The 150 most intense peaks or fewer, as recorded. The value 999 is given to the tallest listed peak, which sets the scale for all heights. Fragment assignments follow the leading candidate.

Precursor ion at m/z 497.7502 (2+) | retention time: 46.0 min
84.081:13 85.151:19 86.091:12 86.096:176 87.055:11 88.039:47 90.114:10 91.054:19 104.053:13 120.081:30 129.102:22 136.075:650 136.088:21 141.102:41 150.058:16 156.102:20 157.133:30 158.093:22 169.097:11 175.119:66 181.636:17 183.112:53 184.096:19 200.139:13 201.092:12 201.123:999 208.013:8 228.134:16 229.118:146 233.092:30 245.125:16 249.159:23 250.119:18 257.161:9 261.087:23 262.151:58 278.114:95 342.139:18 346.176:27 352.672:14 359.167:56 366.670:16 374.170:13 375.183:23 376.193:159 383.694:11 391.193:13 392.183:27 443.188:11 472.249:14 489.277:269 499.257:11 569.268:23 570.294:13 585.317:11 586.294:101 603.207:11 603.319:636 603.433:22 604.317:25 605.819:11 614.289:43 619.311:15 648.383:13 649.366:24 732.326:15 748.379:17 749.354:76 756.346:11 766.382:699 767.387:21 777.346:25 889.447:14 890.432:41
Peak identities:
86.096 Imm-L/I
87.055 Imm-N
88.039 a1+
136.075 Imm-Y
158.093 y1-NH3+
175.119 y1+
200.139 int(NL-CO)
201.123 a2+
228.134 int(NL)
229.118 b2+
245.125 y2-NH3+
250.119 int(YN-CO)
262.151 y2+
278.114 int(YN)
359.167 y3-NH3+
374.170 b3-H2O+
375.183 y6-NH3++
376.193 y3+
383.694 y6++
392.183 b3+
472.249 y4-NH3+
489.277 y4+
586.294 y5-NH3+
603.319 y5+
604.317 y5+ isotope
619.311 b5+
748.379 y6-H2O+
749.354 y6-NH3+
766.382 y6+
767.387 y6+ isotope
Leading candidate: DLYNLNSR
Conf.: near certain
Formula: C42H67N13O15; Intensity explained: 84%; Cleavages seen: 6 of 7; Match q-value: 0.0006; Residues the ladder does not order: D1-L2

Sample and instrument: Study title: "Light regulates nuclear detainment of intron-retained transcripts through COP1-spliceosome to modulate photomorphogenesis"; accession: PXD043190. The origin of the sample is Arabidopsis thaliana. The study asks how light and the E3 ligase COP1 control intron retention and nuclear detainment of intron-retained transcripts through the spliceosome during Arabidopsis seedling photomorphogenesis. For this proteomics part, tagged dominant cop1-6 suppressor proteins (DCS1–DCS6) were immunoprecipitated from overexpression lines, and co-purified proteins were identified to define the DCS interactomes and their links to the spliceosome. Conditions of this sample: genotype: DCS3 overexpression (HA tag); treatment: immunoprecipitation bait DCS3 (HA tag). Digestion protease: trypsin. The measurements used Orbitrap Fusion as the mass spectrometer and HCD for fragmentation.